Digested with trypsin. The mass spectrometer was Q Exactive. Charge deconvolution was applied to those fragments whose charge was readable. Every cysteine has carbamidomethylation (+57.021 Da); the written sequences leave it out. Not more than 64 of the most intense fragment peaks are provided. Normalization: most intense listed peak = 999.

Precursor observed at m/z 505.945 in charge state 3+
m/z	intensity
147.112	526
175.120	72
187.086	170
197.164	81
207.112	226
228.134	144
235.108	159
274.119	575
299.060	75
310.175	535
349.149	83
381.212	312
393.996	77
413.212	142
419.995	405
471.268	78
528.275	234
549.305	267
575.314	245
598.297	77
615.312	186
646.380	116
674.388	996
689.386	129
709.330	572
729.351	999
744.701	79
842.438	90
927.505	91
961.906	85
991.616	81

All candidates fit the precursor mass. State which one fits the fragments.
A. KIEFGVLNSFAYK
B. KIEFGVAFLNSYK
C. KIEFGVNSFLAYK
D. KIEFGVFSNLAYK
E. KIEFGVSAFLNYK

Answer: A
In terms of matched b and y ions, the counts are 9 for A, 5 for B, 6 for C, 6 for D and 6 for E.

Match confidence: secure, 99%
Ion assignments:
147.112	y1+
310.175	y2+
381.212	y3+
528.275	y4+
615.312	y5+
729.351	y6+
842.438	y7+
575.314	b5+
674.388	b6+
413.212	y7-NH3++
207.112	int. SF-CO
228.134	int. LN
235.108	int. SF
349.149	int. NSF